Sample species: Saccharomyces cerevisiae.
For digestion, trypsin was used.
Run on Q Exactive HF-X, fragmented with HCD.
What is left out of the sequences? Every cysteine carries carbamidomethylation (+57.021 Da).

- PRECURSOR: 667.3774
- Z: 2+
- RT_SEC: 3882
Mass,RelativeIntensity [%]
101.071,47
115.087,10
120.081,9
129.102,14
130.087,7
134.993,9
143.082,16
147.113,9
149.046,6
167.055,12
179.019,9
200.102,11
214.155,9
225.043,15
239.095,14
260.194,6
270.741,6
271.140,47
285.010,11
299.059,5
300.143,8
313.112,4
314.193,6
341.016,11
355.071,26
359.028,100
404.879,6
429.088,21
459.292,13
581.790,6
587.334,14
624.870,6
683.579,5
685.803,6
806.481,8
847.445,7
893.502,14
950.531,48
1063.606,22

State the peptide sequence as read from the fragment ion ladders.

The neutral mass is 1332.740 Da for the 2+ precursor at m/z 667.3774.

The y ions, taken from the C-terminus, build up from water plus a proton (19.018):
y1 147.113: +128.095 = K
y2 260.194: +113.081 = L/I
y4 459.292: +199.098 = a gap that could be A + Q
y(n) 806.481: +347.189 = a gap of unknown composition
y(n) 893.502: +87.021 = S
y(n) 950.531: +57.029 = G
y(n) 1063.606: +113.075 = L/I
Step from the last y ion to MH+: 270.14 = a gap that could be N + R

b ions read from the N-terminal end; the starting point is a proton (1.007):
b2 143.082: +142.075 = maybe A + A
b3 271.140: +128.058 = Q

Combined: [gap 142.075]QLGS[gap 347.189][gap 199.098]LK. These steps give only the mass of each gap. L is written for L/I.

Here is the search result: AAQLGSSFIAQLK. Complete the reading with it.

The gap of 142.075 is AA, calculated 142.074.
The gap of 347.189 is SFI, calculated 347.185.
The gap of 199.098 is AQ, calculated 199.096.
Its calculated mass is 1332.740 Da, and the precursor gives 1332.740.

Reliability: 99%
Fragment ions:
101.071 immonium Q
115.087 a2+
120.081 immonium F
129.102 y1-H2O+
130.087 y1-NH3+
143.082 b2+
147.113 y1+
260.194 y2+
271.140 b3+
459.292 y4+
587.334 y11-H2O++
806.481 y7+
893.502 y8+
950.531 y9+
1063.606 y10+